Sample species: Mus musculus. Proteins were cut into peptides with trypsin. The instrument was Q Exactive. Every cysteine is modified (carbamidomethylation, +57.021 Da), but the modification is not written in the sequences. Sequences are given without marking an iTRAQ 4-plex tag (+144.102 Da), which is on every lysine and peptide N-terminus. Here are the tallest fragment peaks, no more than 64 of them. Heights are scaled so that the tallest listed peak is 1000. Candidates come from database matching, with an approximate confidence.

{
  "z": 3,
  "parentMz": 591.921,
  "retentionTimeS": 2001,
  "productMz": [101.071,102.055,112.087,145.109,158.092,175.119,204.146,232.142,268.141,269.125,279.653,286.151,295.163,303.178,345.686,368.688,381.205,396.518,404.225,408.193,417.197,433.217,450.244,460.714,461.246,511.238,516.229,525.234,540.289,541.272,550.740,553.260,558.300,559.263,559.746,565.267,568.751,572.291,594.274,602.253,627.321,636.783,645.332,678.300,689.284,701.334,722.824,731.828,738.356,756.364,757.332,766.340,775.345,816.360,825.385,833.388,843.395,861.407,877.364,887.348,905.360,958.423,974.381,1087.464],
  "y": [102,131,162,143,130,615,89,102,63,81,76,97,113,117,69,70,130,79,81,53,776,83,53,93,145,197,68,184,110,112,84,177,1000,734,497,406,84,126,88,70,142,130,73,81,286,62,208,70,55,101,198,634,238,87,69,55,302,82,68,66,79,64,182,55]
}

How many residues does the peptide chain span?
Residues: 15.

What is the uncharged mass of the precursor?
With 1.00728 as the proton mass, (m/z − 1.00728) × 3 = 1772.741 Da.

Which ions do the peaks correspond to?
101.071 Q immonium; 102.055 E immonium; 112.087 R-17 immonium; 145.109 tag ion; 158.092 y(1)-17; 175.119 y(1); 204.146 a(1); 232.142 b(1); 279.653 y(5)^2+; 286.151 y(2)-17; 295.163 b(5)^2+; 303.178 y(2); 404.225 y(3); 408.193 b(7)-18^2+; 417.197 b(7)^2+; 433.217 b(4); 460.714 b(8)^2+; 461.246 y(4); 516.229 b(9)-18^2+; 525.234 b(9)^2+; 540.289 y(5)-18; 541.272 y(5)-17; 558.300 y(5); 559.263 prec-98^3+; 559.746 b(10)-98^2+; 572.291 b(5)-17; 627.321 y(6)-98; 636.783 b(12)-98^2+; 701.334 b(6)-17; 722.824 y(14)-98^2+; 756.364 y(7)-98; 816.360 b(7)-17; 833.388 b(7); 843.395 y(8)-98; 958.423 y(9)-98; 1087.464 y(10)-98

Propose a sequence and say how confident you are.
SSGGREDSES(+79.97)PGTQR (firm, 99%)